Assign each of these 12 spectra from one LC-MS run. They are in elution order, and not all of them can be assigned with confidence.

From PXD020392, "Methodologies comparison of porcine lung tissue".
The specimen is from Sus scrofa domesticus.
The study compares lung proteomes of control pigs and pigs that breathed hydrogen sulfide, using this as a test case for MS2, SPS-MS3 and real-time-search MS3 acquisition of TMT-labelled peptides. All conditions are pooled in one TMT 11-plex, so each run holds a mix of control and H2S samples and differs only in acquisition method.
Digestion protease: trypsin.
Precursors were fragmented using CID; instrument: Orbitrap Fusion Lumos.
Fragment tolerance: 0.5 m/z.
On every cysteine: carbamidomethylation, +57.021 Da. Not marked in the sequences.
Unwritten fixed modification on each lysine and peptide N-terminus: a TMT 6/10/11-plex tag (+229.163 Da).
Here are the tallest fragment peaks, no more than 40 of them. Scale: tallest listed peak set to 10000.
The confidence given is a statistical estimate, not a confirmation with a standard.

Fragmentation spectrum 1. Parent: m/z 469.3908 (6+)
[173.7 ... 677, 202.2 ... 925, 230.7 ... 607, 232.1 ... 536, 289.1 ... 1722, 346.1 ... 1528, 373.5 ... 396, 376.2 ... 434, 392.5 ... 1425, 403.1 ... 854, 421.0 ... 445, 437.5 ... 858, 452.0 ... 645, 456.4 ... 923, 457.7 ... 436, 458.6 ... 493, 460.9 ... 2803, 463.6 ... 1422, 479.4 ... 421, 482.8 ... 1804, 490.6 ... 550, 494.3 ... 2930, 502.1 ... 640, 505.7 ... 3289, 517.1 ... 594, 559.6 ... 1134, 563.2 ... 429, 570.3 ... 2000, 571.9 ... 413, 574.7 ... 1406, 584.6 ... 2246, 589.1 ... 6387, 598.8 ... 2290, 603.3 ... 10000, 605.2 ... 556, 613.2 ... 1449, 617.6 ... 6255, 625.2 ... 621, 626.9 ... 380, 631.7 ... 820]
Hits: {"VSTHDQELGHLNN(deam)HHSGGGSGGGGGGR": "30%", "VSTHDQELGHLN(deam)NHHSGGGSGGGGGGR": "25%"}
The doubt is over which residue is modified.
Measured neutral mass: 2810.301 Da
Matched peaks (top candidate): y4++ = 173.7, y5++ = 202.2, y6++ = 230.7, y2+ = 232.1, y3+ = 289.1, y4+ = 346.1, y5+ = 403.1, b13+++ or y14-H2O++ = 559.6, b8++ = 570.3, b9++ = 598.8

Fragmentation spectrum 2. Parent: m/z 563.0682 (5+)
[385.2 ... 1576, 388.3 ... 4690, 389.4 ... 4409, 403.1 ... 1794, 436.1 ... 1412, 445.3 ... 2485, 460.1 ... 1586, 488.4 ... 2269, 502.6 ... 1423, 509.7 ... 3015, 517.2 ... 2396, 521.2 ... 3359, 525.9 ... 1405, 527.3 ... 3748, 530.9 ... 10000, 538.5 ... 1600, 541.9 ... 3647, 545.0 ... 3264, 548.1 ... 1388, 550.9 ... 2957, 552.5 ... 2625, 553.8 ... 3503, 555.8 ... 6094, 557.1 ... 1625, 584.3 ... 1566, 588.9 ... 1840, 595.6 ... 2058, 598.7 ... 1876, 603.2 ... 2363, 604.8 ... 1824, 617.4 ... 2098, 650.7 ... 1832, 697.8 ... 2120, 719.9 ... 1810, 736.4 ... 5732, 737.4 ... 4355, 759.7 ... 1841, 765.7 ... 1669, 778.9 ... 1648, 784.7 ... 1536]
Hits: {"VSTHDQELGHLNN(deam)HHSGGGSGGGGGGR": "45%", "VSTHDQELGHLN(deam)NHHSGGGSGGGGGGR": "35%"}
The doubt is over which residue is modified.
Measured neutral mass: 2810.305 Da
Matched peaks (top candidate): y5-H2O+ or b5++ = 385.2, a2+ = 388.3, y5+ = 403.1, y6+ = 460.1, y7+ or b3+ = 517.2

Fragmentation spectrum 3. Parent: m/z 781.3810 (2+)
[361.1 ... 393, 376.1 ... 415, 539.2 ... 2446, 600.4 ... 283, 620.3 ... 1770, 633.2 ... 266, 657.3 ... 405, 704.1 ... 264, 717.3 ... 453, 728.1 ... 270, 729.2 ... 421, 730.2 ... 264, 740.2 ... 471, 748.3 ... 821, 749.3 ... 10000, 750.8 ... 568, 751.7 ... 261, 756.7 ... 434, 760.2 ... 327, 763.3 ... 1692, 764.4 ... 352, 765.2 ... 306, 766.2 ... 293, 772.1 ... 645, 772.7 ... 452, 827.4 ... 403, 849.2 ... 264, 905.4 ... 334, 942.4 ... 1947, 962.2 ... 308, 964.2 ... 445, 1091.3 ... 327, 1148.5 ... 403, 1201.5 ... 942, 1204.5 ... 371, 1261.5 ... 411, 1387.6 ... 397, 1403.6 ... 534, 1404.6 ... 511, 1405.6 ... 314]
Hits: {"QLEEAEEEAQ(deam)R": "75%"}
Measured neutral mass: 1560.747 Da
Matched peaks: b3+ = 600.4, y5+ = 633.2, b4+ = 729.2, y8+ = 962.2, y9+ = 1091.3, y10+ = 1204.5, b10+ = 1387.6

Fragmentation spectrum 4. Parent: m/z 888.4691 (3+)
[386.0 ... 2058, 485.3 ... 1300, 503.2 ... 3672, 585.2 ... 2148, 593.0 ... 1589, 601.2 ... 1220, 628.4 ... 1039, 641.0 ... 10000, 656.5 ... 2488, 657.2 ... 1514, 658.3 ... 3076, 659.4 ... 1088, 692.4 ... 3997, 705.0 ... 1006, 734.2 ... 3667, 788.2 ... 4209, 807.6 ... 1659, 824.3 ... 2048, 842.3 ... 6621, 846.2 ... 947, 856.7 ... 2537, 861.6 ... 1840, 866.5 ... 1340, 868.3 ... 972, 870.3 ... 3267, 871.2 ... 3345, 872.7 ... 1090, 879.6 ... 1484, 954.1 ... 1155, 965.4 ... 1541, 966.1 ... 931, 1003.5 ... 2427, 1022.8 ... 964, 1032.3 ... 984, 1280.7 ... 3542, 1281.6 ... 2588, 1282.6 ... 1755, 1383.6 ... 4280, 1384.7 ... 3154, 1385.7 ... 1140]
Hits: {"GYP(ox)GNPGPAGAAGAP(ox)GPQGAVGPAGK": "35%"}
Measured neutral mass: 2662.385 Da
Matched peaks: y4+ = 601.2, b12++ = 628.4, y12++ = 641.0, b13++ = 657.2, y5+ = 658.3, y5+ M+1 = 659.4, b14++ = 692.4, y14++ = 705.0, b5+ = 734.2, b7-H2O+ = 870.3, b7-NH3+ = 871.2, b20++ = 954.1, y21++ = 965.4, b21++ = 1003.5, y22++ or b22-H2O++ = 1022.8, b22++ = 1032.3, y12+ = 1280.7, y12+ M+1 = 1281.6, b14+ = 1383.6, b14+ M+1 = 1384.7

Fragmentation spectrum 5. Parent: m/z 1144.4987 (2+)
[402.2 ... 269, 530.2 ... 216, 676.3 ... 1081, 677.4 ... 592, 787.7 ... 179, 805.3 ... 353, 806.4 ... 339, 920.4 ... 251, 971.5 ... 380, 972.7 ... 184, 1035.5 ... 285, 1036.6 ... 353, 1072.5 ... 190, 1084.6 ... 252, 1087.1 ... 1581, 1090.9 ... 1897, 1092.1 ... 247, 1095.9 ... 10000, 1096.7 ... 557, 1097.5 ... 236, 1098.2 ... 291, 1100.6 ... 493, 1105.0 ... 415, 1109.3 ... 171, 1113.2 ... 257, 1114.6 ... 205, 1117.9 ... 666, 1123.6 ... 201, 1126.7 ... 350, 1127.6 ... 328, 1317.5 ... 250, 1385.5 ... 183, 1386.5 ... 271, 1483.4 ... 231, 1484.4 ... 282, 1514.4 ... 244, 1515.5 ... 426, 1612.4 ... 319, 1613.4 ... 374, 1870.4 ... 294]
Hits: {"GDQPAASDS(ph)DDDEPPPLPR": "85%"}
Source protein: Membrane-associated progesterone receptor component 1 (PGRMC1, Q95250) | Measured neutral mass: 2286.983 Da
Matched peaks: b2+ = 402.2, b3+ = 530.2, y6+ = 676.3, y6+ M+1 = 677.4, y7+ = 805.3, y8+ = 920.4, b8+ = 971.5, b8+ M+1 = 972.7, y9+ = 1035.5, precursor-H3PO4++ = 1095.9, y11+ = 1317.5, b12-H3PO4+ = 1385.5, b12+ = 1483.4, b13-H3PO4+ = 1514.4, b13+ = 1612.4, b13+ M+1 = 1613.4

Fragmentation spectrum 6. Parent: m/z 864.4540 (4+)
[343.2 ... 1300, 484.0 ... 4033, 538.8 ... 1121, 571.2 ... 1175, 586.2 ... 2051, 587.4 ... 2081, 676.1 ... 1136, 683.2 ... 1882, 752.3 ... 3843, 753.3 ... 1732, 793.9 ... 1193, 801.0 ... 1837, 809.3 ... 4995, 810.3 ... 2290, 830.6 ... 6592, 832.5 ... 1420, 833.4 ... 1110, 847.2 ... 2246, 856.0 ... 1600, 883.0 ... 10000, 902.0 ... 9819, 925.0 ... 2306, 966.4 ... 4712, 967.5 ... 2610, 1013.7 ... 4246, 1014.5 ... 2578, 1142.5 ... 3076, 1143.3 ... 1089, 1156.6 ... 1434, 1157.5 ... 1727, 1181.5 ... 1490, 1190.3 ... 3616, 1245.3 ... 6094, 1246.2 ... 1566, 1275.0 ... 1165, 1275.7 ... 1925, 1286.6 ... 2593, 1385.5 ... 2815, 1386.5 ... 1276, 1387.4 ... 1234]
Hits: {"GPTGPIGPP(ox)GP(ox)AGQP(ox)GDKGESGAP(ox)GLP(ox)GIAGPR": "25%"}
Measured neutral mass: 3453.787 Da
Matched peaks: y10++ = 484.0, b10++ or y12-H2O++ = 538.8, y7+ = 683.2, b6+ = 752.3, b6+ M+1 = 753.3, y23+++ = 793.9, b7+ = 809.3, b7+ M+1 = 810.3, y26+++ = 883.0, y27+++ = 902.0, y10+ = 966.4, y10+ M+1 = 967.5, y13+ = 1181.5, y23++ = 1190.3, b23++ = 1245.3, y25++ = 1275.0

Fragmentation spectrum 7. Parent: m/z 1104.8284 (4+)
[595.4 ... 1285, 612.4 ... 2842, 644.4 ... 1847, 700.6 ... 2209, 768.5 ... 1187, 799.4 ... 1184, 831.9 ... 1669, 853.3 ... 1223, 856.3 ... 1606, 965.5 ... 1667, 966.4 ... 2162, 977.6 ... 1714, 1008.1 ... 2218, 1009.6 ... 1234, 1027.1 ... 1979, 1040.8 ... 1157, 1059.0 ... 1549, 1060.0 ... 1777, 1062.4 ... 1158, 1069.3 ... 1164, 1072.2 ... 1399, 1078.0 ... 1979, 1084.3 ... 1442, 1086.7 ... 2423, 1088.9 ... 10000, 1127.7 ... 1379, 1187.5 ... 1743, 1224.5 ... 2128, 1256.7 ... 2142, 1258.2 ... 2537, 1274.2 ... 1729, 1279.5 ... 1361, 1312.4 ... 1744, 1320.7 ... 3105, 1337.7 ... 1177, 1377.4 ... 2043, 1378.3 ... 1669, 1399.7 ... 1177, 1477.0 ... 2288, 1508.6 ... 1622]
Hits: {"LHDEEIQELQAQIQEQHVQIDM(ox)DVSKPDLTAALR as its M+1 isotope": "90%"}
Measured neutral mass: 4415.284 Da (M+1 peak)
Matched peaks: b3+ = 595.4, b8++ = 612.4, y6+ = 644.4, y11++ or y17-H2O+++ = 700.6, b11++ = 768.5, b5+ = 853.3, y8+ = 856.3, b6+ = 966.4, y16++ = 1009.6, y17++ = 1059.0, y18++ = 1127.7, b26+++ = 1187.5, b28+++ = 1258.2, y21++ or b20++ = 1320.7, y11+ = 1399.7, b23++ = 1508.6

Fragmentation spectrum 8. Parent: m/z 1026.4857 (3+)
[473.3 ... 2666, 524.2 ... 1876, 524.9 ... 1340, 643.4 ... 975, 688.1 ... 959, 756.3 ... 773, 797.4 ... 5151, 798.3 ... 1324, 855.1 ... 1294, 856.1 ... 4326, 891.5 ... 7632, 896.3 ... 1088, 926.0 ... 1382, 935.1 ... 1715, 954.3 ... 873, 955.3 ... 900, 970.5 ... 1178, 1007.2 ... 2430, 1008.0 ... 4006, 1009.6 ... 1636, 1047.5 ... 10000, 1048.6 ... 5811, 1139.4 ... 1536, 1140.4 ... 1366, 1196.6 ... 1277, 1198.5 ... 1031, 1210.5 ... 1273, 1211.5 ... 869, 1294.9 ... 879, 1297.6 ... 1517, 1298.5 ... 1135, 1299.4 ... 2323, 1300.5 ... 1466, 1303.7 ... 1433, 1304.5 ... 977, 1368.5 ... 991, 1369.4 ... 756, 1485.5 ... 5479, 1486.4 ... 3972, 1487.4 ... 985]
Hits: {"GDAAAAAAAAAGAGAEAPAGAGAGDGTETESMAR as its M+3 isotope": "60%"}
Measured neutral mass: 3076.435 Da (M+3 peak)
Matched peaks: b3+ = 473.3, b22++ = 926.0, b10+ = 970.5, b25++ = 1047.5

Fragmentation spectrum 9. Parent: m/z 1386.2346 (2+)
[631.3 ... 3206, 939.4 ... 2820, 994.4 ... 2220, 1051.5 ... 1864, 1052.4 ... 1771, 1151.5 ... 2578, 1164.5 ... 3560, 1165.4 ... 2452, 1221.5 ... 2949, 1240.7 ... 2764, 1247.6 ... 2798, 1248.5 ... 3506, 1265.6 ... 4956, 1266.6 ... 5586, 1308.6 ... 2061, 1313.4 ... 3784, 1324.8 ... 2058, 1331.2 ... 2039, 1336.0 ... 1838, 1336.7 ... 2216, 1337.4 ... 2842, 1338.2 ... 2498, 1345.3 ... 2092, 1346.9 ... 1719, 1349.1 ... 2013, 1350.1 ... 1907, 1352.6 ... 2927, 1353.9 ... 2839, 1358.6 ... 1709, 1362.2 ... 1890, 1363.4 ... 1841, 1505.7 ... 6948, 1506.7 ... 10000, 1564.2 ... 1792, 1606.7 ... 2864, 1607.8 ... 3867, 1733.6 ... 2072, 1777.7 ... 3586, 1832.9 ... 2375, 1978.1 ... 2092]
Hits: {"DGNDYSLGLTPTGVLVFEGETK as its M+1 isotope": "90%"}
Measured neutral mass: 2770.455 Da (M+1 peak)
Matched peaks: b4+ = 631.3, y6+ = 939.4, b7+ = 994.4, b8+ = 1051.5, y8+ = 1151.5, b9+ = 1164.5, b9+ M+1 = 1165.4, b10-H2O+ = 1247.6, b10-NH3+ = 1248.5, b10+ = 1265.6, y12+ = 1505.7, y13+ = 1606.7

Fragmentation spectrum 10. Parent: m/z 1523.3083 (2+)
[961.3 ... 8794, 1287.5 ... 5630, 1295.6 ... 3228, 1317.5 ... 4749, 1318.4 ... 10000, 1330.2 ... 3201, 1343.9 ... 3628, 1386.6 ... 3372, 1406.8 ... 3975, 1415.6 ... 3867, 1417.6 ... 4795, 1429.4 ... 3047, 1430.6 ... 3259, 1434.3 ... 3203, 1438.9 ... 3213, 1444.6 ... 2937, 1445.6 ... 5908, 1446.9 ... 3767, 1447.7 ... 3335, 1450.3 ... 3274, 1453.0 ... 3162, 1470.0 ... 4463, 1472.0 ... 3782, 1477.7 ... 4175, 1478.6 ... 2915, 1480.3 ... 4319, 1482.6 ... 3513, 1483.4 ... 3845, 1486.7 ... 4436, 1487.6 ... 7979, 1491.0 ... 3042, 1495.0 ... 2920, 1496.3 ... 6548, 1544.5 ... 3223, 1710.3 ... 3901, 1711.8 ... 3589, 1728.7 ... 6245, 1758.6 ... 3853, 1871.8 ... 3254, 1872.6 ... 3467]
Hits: {"LDGETTDLQDQIAELQAQIDELK as its M+1 isotope": "85%"}
Measured neutral mass: 3044.602 Da (M+1 peak)
Matched peaks: b7+ = 961.3, b10+ = 1317.5, y10+ = 1415.6, b11+ = 1445.6, y11+ = 1486.7, b15+ = 1871.8, b15+ M+1 = 1872.6

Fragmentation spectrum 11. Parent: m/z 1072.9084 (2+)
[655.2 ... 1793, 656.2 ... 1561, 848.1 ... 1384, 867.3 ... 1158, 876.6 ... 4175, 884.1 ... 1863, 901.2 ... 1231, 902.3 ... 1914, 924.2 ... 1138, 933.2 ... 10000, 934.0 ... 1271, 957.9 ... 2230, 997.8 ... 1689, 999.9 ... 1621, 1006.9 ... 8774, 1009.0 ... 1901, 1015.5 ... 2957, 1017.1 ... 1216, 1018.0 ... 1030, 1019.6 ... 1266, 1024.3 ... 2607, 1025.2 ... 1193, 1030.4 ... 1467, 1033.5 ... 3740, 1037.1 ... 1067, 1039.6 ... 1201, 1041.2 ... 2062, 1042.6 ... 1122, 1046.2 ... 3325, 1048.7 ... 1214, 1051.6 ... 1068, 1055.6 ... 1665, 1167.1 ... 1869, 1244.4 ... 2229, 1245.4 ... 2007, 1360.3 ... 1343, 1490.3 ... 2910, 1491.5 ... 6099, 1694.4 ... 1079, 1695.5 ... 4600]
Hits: {"EES(ph)EESEDDMGFGLFD": "25%", "EESEES(ph)DEDMGFGLFD": "15%", "EES(ph)EESDEDMGFGLFD": "10%"}
Measured neutral mass: 2143.802 Da
Matched peaks (top candidate): b3+ or y6+ = 655.2, y8+ = 901.2, b6-H3PO4+ = 902.3, precursor-H3PO4++ = 1024.3, b8+ = 1244.4, b8+ M+1 = 1245.4, y13+ or b10+ = 1490.3, b12+ = 1694.4

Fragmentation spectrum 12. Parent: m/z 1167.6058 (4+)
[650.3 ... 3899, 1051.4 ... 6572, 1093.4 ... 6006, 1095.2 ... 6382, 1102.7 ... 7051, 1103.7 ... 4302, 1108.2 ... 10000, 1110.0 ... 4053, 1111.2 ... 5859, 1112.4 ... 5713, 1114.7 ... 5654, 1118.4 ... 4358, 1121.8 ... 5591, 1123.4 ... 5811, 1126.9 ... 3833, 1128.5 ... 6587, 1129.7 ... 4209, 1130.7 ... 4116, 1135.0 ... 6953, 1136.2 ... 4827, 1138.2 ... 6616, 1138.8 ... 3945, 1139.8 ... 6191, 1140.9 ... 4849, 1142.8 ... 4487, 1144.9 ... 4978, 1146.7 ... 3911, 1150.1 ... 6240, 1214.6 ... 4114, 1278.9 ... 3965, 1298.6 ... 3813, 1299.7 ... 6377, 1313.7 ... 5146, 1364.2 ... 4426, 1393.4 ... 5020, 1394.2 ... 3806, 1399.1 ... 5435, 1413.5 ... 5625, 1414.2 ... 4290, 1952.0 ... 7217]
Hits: no confident match
Measured neutral mass: 4666.394 Da